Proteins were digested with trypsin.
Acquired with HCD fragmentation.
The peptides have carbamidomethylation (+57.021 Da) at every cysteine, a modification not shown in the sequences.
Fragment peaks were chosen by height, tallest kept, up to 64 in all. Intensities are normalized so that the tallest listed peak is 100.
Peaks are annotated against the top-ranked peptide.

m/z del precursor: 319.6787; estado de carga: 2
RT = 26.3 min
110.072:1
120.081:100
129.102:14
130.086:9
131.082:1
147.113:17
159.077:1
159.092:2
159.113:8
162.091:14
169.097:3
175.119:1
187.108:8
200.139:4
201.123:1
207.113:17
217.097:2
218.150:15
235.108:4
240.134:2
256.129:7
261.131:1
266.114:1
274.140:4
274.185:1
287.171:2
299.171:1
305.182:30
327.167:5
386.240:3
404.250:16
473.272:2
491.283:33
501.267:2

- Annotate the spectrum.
  120.081 (immonium F), 129.102 (y1-H2O), 130.086 (y1-NH3), 131.082 (SA-CO internal), 147.113 (y1), 159.077 (SA internal), 159.113 (SV-CO internal), 169.097 (SV-H2O internal), 187.108 (SV internal), 200.139 (y2-H2O), 201.123 (y2-NH3), 207.113 (a2), 217.097 (b2-H2O), 218.150 (y2), 235.108 (b2), 256.129 (SVS-H2O internal), 274.140 (SVS internal), 287.171 (y3-H2O), 305.182 (y3), 386.240 (y4-H2O), 404.250 (y4), 473.272 (y5-H2O), 491.283 (y5)

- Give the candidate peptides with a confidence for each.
  FSVSAK
Estimated confidence: very strong, 99%

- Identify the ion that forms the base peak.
  Identity of m/z 120.081: immonium F - the immonium ion of phenylalanine.

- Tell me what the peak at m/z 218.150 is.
  The peak at m/z 218.150 comes from y2, that is, the last 2 residues (AK), charge 1+.

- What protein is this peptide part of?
  Mitogen-activated protein kinase kinase kinase kinase 3 (MAP4K3, Q8IVH8), residues 660 to 665.